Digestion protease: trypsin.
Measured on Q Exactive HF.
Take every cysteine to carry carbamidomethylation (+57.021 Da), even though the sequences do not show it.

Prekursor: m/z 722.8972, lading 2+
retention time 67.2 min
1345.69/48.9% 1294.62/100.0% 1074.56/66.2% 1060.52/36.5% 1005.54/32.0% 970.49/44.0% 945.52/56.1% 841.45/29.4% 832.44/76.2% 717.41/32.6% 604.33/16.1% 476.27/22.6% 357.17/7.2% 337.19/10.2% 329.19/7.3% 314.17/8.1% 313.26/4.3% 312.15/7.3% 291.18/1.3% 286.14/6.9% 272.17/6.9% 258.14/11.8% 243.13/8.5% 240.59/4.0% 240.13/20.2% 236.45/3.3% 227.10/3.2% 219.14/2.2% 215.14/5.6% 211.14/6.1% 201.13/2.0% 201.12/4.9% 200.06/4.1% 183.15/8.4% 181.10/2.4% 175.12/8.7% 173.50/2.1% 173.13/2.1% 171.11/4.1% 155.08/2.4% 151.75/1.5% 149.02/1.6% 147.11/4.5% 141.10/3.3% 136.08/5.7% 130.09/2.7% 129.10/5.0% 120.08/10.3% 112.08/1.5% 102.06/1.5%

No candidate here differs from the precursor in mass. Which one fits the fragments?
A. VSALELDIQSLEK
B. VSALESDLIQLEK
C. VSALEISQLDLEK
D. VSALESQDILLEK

Choice A, VSALELDIQSLEK. Matched fragment ions of the b and y series: 9 for A, 4 for B, 5 for C and 4 for D.

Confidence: very strong
Peak identities: 102.06 [Imm-E] | 129.10 [y1-H2O] | 130.09 [y1-NH3] | 147.11 [y1] | 173.13 [SL-CO internal] | 201.12 [SL internal] | 215.14 [LE-CO internal] | 240.13 [b3-H2O] | 243.13 [LE internal] | 258.14 [b3] | 314.17 [ALE internal] | 357.17 [DIQ internal] | 476.27 [y4] | 604.33 [y5] | 717.41 [y6] | 832.44 [y7] | 841.45 [b8] | 945.52 [y8] | 1074.56 [y9]